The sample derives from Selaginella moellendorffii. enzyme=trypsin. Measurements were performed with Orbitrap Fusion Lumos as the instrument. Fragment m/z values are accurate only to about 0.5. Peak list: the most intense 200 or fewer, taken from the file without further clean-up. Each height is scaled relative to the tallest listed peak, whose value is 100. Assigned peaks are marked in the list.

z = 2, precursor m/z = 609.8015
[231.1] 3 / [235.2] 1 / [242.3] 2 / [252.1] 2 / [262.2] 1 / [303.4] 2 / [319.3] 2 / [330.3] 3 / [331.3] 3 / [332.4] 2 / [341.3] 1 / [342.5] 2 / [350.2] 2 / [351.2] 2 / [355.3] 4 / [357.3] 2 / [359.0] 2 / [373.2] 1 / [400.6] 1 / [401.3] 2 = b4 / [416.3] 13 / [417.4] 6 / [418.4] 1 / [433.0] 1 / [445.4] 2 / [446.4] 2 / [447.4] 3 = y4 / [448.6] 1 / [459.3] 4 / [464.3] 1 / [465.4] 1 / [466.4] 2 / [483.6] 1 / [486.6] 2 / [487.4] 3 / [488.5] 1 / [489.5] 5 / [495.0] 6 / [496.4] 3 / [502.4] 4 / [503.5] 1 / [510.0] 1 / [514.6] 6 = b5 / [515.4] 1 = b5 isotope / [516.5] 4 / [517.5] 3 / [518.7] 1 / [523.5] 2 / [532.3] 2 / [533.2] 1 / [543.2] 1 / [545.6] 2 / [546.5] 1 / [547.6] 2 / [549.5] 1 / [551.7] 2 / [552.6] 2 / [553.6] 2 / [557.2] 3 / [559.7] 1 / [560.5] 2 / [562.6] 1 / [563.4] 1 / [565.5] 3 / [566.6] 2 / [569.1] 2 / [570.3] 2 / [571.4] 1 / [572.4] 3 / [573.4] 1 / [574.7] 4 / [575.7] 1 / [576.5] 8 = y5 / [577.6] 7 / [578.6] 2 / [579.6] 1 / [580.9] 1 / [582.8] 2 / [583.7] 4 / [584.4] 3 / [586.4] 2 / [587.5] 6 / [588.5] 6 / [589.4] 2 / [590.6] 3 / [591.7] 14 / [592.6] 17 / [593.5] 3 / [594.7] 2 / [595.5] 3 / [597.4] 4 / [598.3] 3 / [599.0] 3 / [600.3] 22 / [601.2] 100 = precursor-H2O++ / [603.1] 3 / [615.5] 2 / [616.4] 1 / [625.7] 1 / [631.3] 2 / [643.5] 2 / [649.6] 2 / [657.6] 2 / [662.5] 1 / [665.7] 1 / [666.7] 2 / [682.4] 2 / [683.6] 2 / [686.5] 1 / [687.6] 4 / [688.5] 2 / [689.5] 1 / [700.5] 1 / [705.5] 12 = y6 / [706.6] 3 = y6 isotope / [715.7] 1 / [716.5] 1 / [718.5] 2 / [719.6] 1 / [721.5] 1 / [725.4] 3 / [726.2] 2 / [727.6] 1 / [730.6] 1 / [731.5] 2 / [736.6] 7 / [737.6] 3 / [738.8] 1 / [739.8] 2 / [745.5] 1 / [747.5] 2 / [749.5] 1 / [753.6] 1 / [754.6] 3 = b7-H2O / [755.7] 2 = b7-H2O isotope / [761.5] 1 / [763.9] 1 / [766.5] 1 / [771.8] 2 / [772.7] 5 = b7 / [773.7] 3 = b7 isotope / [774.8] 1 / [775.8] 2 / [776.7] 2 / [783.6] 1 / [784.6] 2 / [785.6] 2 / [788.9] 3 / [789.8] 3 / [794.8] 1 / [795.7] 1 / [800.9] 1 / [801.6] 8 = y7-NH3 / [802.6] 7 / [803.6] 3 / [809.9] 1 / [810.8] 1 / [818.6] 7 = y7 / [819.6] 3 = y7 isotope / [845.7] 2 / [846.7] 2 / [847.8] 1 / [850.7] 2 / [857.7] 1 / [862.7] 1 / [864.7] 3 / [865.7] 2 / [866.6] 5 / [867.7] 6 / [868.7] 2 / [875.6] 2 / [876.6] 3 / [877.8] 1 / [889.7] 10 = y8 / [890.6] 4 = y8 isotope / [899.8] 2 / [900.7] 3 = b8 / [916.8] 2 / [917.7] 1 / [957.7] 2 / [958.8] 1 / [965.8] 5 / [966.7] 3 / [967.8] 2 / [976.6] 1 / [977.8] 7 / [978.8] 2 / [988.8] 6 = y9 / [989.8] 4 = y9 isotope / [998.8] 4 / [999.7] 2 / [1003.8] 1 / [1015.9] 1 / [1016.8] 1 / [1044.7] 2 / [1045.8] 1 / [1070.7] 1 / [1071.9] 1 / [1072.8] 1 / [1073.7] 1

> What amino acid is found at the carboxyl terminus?
Arginine, symbol R.

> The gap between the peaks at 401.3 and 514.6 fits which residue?
Measured gap 113.3 versus residue mass 113.1: a match to leucine or isoleucine (L/I).

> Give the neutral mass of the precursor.
Neutral mass: 1217.588 Da; formula: (m/z − 1.00728) × 2.

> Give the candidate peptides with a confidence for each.
TEVALEEQGSR (prob. 99%)

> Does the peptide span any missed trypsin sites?
No missed sites.

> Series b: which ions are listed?
b4, b5, b7 and b8.

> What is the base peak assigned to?
For m/z 601.2, the assignment is precursor-H2O++: the whole peptide after loss of water.